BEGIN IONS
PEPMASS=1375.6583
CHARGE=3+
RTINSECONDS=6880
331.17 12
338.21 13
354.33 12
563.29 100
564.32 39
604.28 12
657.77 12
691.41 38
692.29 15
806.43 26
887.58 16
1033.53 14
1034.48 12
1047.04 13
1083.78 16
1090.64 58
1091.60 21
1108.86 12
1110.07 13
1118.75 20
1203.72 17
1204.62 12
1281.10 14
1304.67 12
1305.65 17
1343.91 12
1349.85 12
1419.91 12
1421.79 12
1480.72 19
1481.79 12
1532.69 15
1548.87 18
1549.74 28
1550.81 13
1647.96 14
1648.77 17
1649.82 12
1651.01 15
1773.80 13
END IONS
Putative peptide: HLPQQPTLSDMTMYEMNFSLLVEDTLGNIDQPQYR
How sure: 90%
Mods: none
Molecular formula: C180H278N46O59S3
From protein: Phosphorylase b kinase regulatory subunit beta (PHKB, Q93100)
Location: 962-996
Precursor neutral mass: 4123.953 Da
Annotation:
* 338.21 = y2
* 563.29 = y4
* 564.32 = y4 13C
* 604.28 = b5
* 691.41 = y5
* 692.29 = y5 13C
* 806.43 = y6
* 1033.53 = y8
* 1090.64 = y9
* 1091.60 = y9 13C
* 1203.72 = y10
* 1204.62 = y10 13C
* 1304.67 = y11
* 1349.85 = b12
* 1419.91 = y12
* 1480.72 = b13
* 1481.79 = b13 13C
* 1548.87 = y13
* 1647.96 = y14
* 1648.77 = y14 13C

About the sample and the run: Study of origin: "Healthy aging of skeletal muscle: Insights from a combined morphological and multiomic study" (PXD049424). Sample: Homo sapiens. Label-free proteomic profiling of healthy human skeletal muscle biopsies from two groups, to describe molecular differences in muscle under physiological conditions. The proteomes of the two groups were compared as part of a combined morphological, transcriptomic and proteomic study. Experimental condition: material: skeletal muscle biopsy; clinical group: healthy (no neuromuscular disorder); extract: whole tissue protein lysate, tryptic digest. Digest: trypsin. Spectra from Orbitrap Fusion Lumos, fragmentation method HCD. Fragment masses are of low resolution, good to about 0.5 m/z.